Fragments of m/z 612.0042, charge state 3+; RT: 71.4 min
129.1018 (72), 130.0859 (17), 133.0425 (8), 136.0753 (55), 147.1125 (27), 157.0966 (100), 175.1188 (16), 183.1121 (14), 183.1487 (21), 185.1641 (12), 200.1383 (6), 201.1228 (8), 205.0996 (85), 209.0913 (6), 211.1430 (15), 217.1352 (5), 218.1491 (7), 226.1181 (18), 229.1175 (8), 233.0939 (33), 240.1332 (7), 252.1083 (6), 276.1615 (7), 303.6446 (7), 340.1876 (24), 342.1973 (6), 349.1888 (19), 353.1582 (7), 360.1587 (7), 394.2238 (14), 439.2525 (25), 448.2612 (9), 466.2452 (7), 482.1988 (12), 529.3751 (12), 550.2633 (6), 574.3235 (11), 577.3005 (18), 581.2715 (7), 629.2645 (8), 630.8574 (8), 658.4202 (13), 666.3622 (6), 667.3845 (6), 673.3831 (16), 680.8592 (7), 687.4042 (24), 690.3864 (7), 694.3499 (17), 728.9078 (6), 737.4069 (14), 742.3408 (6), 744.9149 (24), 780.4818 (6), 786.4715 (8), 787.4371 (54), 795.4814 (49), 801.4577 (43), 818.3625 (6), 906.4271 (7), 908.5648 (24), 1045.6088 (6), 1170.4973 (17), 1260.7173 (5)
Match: TMLDLTNHIHELLRK
Certainty: 99%
Elemental formula: C80H136N24O23S
Share of listed intensity explained: 41%
Cleavages seen: 10 of 14
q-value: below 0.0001
Protein: Phosphoenolpyruvate carboxylase (ppc, Q8DV10)
Location: 146-160
Taxon: Streptococcus mutans
Peak annotations:
* 205.10 = a2
* 129.10 = y1-18
* 795.48 = y6
* 801.46 = y13^2
* 233.09 = b2
* 147.11 = y1
* 908.56 = y7
* 744.91 = y12^2
* 687.40 = y11^2
* 130.09 = y1-17
* 658.42 = y5
* 529.38 = y4
* 630.86 = y10^2
* 360.16 = int MLD
* 353.16 = int TNH
* 1045.61 = y8
* 200.14 = y3-17^2
* 1260.72 = y10
Probably mixed in: EKYFEGC[+57.0215]MPIEVMAK (3+, m/z 611.28): y2 218.15, y3 349.19, y5 577.30, y6 690.39, y7 787.44

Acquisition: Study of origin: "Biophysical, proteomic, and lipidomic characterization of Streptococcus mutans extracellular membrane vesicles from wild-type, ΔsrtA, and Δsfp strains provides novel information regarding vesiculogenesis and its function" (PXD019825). The sample was prepared from Streptococcus mutans serotype C. Sample conditions: material: cytoplasmic membrane; medium: Terleckyj defined medium; genotype: srtA deletion. Cleavage enzyme: trypsin. For these measurements the instrument was Q Exactive HF.